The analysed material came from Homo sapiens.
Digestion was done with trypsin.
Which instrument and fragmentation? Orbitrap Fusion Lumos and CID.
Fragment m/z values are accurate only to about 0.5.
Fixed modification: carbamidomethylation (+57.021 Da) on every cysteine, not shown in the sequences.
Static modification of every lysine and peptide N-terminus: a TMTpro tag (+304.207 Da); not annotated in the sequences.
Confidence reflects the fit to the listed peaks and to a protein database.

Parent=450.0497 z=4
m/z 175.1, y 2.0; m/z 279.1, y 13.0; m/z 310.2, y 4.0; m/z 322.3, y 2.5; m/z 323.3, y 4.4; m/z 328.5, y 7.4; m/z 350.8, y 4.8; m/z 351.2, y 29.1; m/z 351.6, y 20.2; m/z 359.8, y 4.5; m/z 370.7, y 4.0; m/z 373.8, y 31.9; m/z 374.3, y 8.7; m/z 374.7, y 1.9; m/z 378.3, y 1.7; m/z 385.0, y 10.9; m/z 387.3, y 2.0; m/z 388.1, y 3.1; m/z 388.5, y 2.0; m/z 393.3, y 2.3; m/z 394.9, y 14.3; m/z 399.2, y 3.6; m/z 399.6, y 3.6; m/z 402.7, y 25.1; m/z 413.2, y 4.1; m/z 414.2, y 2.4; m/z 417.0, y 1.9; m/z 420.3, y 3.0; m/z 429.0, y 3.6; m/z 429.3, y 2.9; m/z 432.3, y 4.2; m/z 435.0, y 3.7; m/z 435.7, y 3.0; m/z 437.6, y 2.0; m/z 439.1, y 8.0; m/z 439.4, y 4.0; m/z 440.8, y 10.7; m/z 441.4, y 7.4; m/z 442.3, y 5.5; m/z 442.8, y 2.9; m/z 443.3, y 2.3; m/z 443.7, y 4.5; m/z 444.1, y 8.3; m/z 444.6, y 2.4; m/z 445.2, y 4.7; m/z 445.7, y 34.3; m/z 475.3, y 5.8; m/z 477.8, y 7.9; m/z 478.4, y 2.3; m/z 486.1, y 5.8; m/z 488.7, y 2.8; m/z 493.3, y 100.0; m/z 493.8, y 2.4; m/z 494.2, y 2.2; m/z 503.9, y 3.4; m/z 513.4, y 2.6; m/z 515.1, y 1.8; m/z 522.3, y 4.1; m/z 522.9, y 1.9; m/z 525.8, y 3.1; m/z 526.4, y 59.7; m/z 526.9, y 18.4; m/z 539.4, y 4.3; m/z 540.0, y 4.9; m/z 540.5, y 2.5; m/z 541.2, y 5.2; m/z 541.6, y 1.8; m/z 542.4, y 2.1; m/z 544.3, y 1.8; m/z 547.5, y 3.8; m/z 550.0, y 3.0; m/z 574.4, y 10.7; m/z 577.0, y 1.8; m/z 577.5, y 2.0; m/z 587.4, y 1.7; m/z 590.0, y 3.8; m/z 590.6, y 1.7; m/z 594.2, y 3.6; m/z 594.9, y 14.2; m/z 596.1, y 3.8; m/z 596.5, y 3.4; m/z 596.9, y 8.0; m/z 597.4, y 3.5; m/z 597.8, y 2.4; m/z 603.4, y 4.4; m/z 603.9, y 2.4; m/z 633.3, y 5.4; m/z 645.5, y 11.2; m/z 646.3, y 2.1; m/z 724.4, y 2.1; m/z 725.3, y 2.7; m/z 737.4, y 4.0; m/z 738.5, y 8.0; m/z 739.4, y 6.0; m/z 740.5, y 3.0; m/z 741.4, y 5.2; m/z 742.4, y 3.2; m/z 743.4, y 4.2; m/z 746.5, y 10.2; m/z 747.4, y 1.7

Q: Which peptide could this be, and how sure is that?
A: VAVATPAKK
Est. probability: 0.95

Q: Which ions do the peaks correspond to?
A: 526.4 y4^2, 445.7 precursor-H2O^4, 373.8 b5^2, 351.6 y4^3, 645.5 b4, 385.0 y5^3, 574.4 b3, 746.5 b5, 475.3 b2, 646.3 b4 M+1, 747.4 b5 M+1

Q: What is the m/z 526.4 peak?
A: m/z 526.4 is labelled y4^2, which refers to the last 4 residues (PAKK), charge 2+.

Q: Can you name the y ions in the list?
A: y4 and y5.